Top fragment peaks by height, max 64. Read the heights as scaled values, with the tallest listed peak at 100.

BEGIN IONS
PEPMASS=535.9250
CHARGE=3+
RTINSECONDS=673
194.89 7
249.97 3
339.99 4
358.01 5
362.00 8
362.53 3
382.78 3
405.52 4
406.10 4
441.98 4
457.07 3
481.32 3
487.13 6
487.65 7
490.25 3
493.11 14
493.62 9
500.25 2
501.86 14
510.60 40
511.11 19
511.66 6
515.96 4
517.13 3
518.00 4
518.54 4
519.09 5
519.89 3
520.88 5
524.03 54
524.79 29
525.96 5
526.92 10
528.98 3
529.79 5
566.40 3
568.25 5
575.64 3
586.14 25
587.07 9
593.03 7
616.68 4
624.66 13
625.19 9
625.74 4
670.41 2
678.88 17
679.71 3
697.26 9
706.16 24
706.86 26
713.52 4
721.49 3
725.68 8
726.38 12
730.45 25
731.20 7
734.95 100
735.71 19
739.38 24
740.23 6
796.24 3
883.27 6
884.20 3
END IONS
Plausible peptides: {"HGYVEHSVRYQCK": "confident"}
Elemental formula: C70H104N22O20S
Calculated monoisotopic mass: 1604.7518 Da
Matched intensity: 54%
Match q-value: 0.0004
Source protein: Haptoglobin (HP, P00738)
Precursor neutral mass: 1604.753 Da
Termini: one end was not made by the enzyme
Order taken from the database: R9-Q11
Labelled peaks: 249.97 is y2; 697.26 is y5; 796.24 is y6; 883.27 is y7; 510.60 is y8^2; 624.66 is y10^2; 706.16 is y11^2; 734.95 is y12^2; 194.89 is b2; 358.01 is b3; 457.07 is b4; 586.14 is b5; 362.00 is b6^2; 678.88 is b11^2; 730.45 is b12^2; 501.86 is y8-H2O^2; 524.03 is y4-NH3 or b9-H2O^2; 587.07 is b5 13C; 884.20 is y7 13C

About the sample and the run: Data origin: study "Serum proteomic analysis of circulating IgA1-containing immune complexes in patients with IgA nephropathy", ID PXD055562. Sample source (organism): Homo sapiens. Protease: trypsin. What were the spectra measured on? LTQ Orbitrap Velos. Fragments were measured at unit resolution, so match them within 0.5 m/z.